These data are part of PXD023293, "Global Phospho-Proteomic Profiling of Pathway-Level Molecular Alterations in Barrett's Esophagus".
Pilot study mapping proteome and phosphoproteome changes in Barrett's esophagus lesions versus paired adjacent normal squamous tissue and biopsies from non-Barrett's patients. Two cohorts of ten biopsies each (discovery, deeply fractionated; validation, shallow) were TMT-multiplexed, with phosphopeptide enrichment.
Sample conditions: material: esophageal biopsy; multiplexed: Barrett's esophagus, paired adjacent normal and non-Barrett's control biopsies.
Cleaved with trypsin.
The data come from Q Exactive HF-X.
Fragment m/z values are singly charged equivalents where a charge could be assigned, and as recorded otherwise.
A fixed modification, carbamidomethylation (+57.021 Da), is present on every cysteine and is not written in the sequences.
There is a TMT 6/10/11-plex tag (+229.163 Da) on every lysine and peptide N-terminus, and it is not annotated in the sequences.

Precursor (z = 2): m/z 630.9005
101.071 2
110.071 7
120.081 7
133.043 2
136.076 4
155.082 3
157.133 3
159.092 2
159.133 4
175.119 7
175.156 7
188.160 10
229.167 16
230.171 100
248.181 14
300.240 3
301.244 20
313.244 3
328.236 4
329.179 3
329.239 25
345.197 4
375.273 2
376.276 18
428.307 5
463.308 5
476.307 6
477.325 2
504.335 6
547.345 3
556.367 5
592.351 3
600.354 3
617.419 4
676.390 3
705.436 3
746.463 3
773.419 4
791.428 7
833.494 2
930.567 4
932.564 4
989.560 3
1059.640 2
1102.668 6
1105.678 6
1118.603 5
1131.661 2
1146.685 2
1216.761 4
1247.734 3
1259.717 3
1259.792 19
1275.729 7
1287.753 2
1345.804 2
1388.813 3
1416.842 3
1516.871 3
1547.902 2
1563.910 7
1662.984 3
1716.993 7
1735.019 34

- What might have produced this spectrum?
  VVQLESK, probability 0.99

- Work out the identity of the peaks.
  {"376.28": "y(1)+", "463.31": "y(2)+", "592.35": "y(3)+", "705.44": "y(4)+", "833.49": "y(5)+", "932.56": "y(6)+", "329.24": "b(1)+", "428.31": "b(2)+", "556.37": "b(3)+", "301.24": "a(1)+", "101.07": "Q immonium", "230.17": "tag ion"}

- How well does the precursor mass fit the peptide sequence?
  The deviation from the calculated m/z of 630.9000 is +0.8 ppm.

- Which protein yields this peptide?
  Envoplakin (EVPL, Q92817), residues 1000 to 1006.

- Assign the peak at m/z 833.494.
  m/z 833.494 is due to y(5)+, that is, the last 5 residues (QLESK), charge 1+.

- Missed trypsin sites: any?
  No.